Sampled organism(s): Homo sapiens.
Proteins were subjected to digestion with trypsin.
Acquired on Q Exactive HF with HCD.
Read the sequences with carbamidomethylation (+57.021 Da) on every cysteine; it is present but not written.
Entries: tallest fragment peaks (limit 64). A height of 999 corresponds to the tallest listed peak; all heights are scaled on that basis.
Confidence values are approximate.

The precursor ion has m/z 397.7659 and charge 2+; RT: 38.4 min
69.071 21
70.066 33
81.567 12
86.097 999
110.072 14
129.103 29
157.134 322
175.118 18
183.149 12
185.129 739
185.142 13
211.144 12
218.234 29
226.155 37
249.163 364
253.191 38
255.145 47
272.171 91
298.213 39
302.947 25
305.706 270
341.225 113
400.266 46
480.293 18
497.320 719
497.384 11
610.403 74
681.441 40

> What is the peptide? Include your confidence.
IALPKPR
Probability: 0.99

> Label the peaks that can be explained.
mz,ion
70.07,P immonium
86.10,L/I immonium
157.13,a2
175.12,y1
183.15,internal LP-28
185.13,b2
211.14,internal LP
226.16,internal PK
249.16,y4^2
255.15,y2-17
272.17,y2
298.21,b3
305.71,y5^2
341.23,y6^2
400.27,y3
480.29,y4-17
497.32,y4
610.40,y5
681.44,y6

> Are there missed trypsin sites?
Count: 0.

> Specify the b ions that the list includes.
b2 and b3.